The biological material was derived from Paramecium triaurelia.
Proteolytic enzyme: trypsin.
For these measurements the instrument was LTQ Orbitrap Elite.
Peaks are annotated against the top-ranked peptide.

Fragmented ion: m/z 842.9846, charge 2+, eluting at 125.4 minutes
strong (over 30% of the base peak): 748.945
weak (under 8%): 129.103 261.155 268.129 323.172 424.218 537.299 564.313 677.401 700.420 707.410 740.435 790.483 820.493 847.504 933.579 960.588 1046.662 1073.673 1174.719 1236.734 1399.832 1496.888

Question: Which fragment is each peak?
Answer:
129.103	y1-H2O
261.155	y2
268.129	b3-H2O
323.172	internal PPQ
424.218	y3
537.299	y4
564.313	internal PPQQL
677.401	internal PPQQLI
700.420	y12++
707.410	y6
740.435	y13-NH3++
748.945	y13++
820.493	y7
933.579	y8
1046.662	y9
1174.719	y10
1399.832	y12
1496.888	y13

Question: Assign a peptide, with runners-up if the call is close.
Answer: STPPQQLILGIIYNK 99%

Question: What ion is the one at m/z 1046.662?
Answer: The peak at m/z 1046.662 is the ion y9, which here means the last 9 residues (LILGIIYNK), charge 1+.